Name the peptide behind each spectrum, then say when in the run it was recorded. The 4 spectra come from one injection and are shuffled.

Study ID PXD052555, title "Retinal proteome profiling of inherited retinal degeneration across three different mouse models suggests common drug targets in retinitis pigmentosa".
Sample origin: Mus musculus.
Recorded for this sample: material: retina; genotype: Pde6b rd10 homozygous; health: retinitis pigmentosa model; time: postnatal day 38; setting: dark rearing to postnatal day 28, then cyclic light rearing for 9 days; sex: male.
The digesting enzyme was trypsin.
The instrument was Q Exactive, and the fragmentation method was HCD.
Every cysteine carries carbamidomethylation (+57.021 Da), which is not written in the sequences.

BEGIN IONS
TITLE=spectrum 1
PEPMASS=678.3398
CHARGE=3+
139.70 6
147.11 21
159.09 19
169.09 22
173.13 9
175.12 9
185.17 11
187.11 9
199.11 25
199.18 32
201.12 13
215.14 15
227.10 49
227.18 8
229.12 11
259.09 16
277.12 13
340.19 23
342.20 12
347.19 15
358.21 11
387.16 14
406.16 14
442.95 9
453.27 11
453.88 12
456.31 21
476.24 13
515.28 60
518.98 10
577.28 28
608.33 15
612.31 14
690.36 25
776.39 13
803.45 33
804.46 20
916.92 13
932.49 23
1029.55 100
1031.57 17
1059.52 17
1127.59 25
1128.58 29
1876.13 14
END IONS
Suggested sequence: WEALFEEVPELLTEAEK [almost certain, 99%]
Ions assigned:
147.11  y1
347.19  y3
476.24  y4
577.28  y5
690.36  y6
803.45  y7
932.49  y8
1029.55  y9
515.28  y9^2
387.16  b3
340.19  internal PEL
406.16  internal FEE
453.27  internal PELL
159.09  immonium W
Eluted at 115.2 min

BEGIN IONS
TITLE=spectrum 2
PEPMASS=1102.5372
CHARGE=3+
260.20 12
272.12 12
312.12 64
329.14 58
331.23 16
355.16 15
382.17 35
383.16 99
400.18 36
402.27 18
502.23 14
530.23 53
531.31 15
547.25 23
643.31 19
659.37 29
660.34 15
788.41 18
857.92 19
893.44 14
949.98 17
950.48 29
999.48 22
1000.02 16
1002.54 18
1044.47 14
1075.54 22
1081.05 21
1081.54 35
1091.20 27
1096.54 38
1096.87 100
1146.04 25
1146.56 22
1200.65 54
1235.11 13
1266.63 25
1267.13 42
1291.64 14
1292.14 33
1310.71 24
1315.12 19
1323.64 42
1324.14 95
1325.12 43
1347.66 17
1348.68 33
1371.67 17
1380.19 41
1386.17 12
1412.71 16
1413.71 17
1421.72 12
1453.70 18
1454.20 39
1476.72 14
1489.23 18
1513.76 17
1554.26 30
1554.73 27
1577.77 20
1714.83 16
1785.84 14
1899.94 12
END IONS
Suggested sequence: QAEAFLNNQEYVLAHTEM(ox)PTTLEGAEAAIK [almost certain, 99%]
Ions assigned:
260.20  y2
331.23  y3
402.27  y4
531.31  y5
659.37  y7
788.41  y8
1002.54  y10
1200.65  y12
1347.66  y13
1476.72  y14
1577.77  y15
1714.83  y16
857.92  y16^2
1785.84  y17
893.44  y17^2
949.98  y18^2
1081.05  y20^2
1266.63  y23^2
1323.64  y24^2
1380.19  y25^2
1453.70  y26^2
1489.23  y27^2
329.14  b3
400.18  b4
547.25  b5
660.34  b6
1324.14  b23^2
1513.76  y15-CH4SO
1291.64  y24-CH4SO^2
1371.67  y25-NH3^2
1421.72  y26-CH4SO^2
312.12  b3-NH3
382.17  b4-H2O
383.16  b4-NH3
530.23  b5-NH3
643.31  b6-NH3
1044.47  b18-H2O^2
1315.12  b23-H2O^2
1096.54  precursor-H2O^3
1096.87  precursor-NH3^3
272.12  internal AEA
950.48  y18^2+i
1081.54  y20^2+i
1267.13  y23^2+i
1292.14  y24-CH4SO^2+i
1454.20  y26^2+i
Eluted at 109.1 min

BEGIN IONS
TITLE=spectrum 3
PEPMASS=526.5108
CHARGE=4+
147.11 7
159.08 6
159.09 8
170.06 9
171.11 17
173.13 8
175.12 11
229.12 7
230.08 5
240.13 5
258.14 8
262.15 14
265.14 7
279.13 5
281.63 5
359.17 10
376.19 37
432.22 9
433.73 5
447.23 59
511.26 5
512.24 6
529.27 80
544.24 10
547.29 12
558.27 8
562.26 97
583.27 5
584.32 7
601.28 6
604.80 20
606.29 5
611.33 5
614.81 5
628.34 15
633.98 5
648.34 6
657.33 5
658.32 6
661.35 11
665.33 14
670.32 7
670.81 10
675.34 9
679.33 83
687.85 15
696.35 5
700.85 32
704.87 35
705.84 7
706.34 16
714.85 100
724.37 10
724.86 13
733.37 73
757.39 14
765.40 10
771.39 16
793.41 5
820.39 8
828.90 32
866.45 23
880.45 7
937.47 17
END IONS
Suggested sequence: WREEQTERLEALDANSR [almost certain, 99%]
Ions assigned:
175.12  y1
262.15  y2
376.19  y3
447.23  y4
562.26  y5
281.63  y5^2
675.34  y6
687.85  y12^2
558.27  b8^2
614.81  b9^2
679.33  b10^2
714.85  b11^2
771.39  b12^2
828.90  b13^2
359.17  y3-NH3
544.24  y5-H2O
657.33  y6-H2O
606.29  b9-NH3^2
670.32  b10-H2O^2
670.81  b10-NH3^2
705.84  b11-H2O^2
706.34  b11-NH3^2
820.39  b13-NH3^2
229.12  internal LD
159.09  immonium W
Another precursor seems to contribute: IGSLDNITHVPGGGNK [z=3] - y1 147.11, b2 171.11, b3 258.14, y5 432.22, y6 529.27, y7 628.34, y8 765.40, y9 866.45
Eluted at 60.1 min

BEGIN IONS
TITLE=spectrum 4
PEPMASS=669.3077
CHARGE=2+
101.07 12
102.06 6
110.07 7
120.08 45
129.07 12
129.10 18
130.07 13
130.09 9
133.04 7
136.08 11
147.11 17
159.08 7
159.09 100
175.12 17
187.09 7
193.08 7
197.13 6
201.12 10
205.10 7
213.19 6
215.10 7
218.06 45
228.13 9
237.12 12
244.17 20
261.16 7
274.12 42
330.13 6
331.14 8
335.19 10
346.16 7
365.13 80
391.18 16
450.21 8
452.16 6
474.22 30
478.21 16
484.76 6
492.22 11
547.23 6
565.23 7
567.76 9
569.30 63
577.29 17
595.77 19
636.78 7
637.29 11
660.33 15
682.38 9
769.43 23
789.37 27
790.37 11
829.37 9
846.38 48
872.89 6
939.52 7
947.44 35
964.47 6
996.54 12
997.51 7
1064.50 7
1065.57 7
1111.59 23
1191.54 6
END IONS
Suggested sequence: FGWTGPDCNRK [almost certain, 99%]
Ions assigned:
147.11  y1
577.29  y4
789.37  y6
846.38  y7
947.44  y8
474.22  y8^2
595.77  y10^2
205.10  b2
391.18  b3
492.22  b4
129.10  y1-H2O
130.09  y1-NH3
829.37  y7-NH3
187.09  b2-H2O
120.08  immonium F
133.04  immonium C(cam)
159.09  immonium W
Another precursor seems to contribute: GAVDGGLSIPHSTK [z=2] - b2 129.07, b3 228.13, y3 335.19, y5 569.30, y6 682.38, y9 939.52, y10 996.54
Eluted at 49.3 min